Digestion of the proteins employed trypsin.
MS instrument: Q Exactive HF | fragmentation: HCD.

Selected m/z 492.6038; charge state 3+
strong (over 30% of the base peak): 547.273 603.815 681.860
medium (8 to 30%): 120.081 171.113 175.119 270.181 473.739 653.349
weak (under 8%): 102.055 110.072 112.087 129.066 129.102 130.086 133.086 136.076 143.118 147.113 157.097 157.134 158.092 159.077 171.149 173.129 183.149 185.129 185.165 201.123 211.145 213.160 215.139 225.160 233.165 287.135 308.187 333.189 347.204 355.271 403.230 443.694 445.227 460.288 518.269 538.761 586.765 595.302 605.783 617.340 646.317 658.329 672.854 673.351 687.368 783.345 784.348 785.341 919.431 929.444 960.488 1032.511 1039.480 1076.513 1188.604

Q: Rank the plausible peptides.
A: IGVIFGSRNEVER
P(correct): 0.99

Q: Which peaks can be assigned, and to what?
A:
- imm(E), 102.055
- imm(R-NH3), 112.087
- imm(F), 120.081
- internal-GV-CO, 129.102
- a2, 143.118
- internal-GV, 157.097
- y1-NH3, 158.092
- b2, 171.113
- y1, 175.119
- internal-VI-CO, 185.165
- internal-VI, 213.160
- b3, 270.181
- y2-NH3, 287.135
- y3, 403.230
- y7 2+, 445.227
- y8 2+, 473.739
- y9-NH3 2+, 538.761
- y9 2+, 547.273
- y10-NH3 2+, 595.302
- y10 2+, 603.815
- y5, 646.317
- y11 2+, 653.349
- y12-H2O 2+, 672.854
- y12-NH3 2+, 673.351
- y12 2+, 681.860
- y8-NH3, 929.444
- y9-NH3, 1076.513
- y10-H2O, 1188.604

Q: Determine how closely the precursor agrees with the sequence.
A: The expected m/z is 492.6037, making the error +0.2 ppm.

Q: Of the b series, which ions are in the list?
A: b2 and b3.

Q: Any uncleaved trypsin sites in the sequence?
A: The enzyme failed to cut after R8, giving a count of 1.